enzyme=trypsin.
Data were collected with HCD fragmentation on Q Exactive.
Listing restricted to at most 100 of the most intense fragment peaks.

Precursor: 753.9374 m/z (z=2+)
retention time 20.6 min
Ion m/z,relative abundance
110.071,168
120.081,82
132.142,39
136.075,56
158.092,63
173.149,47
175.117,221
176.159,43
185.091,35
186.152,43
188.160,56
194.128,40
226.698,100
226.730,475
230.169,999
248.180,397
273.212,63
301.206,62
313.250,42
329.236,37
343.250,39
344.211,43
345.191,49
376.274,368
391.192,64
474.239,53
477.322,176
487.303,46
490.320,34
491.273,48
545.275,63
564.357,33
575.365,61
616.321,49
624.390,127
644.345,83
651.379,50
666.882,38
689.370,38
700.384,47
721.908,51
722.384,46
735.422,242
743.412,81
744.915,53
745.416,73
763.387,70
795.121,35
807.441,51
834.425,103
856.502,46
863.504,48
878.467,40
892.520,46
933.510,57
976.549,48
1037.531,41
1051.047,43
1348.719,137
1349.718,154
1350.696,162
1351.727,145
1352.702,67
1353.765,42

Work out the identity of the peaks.
whole tag (230.17), b1 (345.19), y1 (376.27), y2 (477.32), y3 (564.36), b4 (644.35), y4 (651.38), b5 (743.41), prec-H2O++ (744.92), prec-NH3++ (745.42), b6 (856.50)

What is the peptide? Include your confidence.
[TMT6plex]-DGELVISSTK[TMT6plex]
Confidence: 0.99
Looks chimeric with: [TMT6plex]-DEAAFAVAQK[TMT6plex], 2+, precursor 754.43. Ions: b2 (474.24), b3 (545.28), y3 (575.37), b4 (616.32), b5 (763.39), b6 (834.43)